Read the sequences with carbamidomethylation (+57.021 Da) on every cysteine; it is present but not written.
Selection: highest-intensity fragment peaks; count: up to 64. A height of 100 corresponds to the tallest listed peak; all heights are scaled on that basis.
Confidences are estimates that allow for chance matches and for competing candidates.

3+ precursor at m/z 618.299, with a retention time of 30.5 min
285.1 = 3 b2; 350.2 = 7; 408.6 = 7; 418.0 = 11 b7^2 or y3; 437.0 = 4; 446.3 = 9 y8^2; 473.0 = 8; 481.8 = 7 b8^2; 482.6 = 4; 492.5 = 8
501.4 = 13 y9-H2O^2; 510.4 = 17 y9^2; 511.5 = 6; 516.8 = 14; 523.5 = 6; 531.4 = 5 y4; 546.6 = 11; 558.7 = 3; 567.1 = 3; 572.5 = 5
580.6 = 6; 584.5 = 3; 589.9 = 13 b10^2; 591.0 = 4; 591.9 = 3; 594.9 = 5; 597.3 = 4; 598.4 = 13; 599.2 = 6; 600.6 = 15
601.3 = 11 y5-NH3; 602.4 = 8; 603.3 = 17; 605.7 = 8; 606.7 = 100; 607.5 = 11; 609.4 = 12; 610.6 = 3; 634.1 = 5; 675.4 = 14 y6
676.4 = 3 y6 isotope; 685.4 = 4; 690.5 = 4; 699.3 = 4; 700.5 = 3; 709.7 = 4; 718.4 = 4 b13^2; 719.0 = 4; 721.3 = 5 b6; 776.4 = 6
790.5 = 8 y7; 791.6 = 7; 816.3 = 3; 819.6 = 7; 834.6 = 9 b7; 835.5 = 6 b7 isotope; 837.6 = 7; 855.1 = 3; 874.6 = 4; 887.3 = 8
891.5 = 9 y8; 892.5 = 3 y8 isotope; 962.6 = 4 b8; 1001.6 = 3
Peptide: FHSTFTIQTDGSLNER, 0.99
Modifications: none
Formula: C80H121N23O28
Calculated mass: 1851.8751 Da
Explained intensity: 29%
Bonds covered: 8 of 15
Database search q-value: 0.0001
Protein: Uncharacterized protein (Tb10.6k15.1920, Q38AB0)
Position in protein: 78-93
Species: Trypanosoma brucei
Neutral mass: 1851.875 Da

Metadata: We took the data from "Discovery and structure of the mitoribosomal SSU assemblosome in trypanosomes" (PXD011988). organism=Trypanosoma brucei brucei TREU927. Recorded for this sample: strain: TREU927; material: affinity-purified mitoribosomal small subunit assembly intermediate. Proteins were proteolysed with trypsin. Recorded on LTQ Orbitrap Elite. Fragment masses are of low resolution, good to about 0.5 m/z.